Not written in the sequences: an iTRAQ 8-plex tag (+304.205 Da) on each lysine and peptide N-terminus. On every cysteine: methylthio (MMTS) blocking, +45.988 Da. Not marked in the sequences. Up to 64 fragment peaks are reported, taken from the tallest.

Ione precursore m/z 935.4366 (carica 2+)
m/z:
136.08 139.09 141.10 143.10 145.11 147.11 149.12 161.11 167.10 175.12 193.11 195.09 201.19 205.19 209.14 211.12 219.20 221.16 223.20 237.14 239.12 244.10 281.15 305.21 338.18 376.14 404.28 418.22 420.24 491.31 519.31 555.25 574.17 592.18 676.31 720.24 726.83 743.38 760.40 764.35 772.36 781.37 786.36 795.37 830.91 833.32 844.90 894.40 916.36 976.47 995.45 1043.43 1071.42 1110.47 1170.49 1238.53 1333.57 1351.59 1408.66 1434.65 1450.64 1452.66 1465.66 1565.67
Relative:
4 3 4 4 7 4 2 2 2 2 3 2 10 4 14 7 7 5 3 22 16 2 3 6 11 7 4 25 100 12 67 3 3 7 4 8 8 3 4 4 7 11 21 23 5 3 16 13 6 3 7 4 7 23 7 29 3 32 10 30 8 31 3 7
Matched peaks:
y2 +VY	281.15
y6	760.40
y8 +TD	976.47
y12	1450.64
b1 +D	420.24
b2 +V	519.31
b5 +PCE	894.40
b6 +T	995.45
b7 +D	1110.47
b8 +Q	1238.53
b10 +LT	1452.66
b11++ +H	795.37
b12++ +V	844.90
y6-NH3	743.38
y11-H2O	1333.57
b10-H2O	1434.65
b11-H2O++	786.36
a2	491.31
int. TH-CO	211.12
int. TH	239.12
int. THV	338.18
int. PCETD	592.18
int. PCETDQ	720.24
imm Y	136.08
whole tag	305.21
Top hit: DVPCETDQLTHVY
Confidence in the match: secure
Competing matches: n/a
Modified residues: only the fixed ones | Chemical formula: C73[13C]7H124N19[15N]O27S2 | Precursor mass error: -0.3 ppm | Share of listed intensity explained: 63% | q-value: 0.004 | Specificity: one end was not made by the enzyme | Order not shown by the fragments: P3-E5, L9-T10

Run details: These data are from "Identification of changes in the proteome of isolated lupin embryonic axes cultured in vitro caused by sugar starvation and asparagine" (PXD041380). The study covers Lupinus albus and Lupinus mutabilis. The sample: material: embryonic axes; time: 96 h in vitro culture; medium: Heller medium. Digestion of the proteins employed trypsin. The peptides were measured on Q Exactive.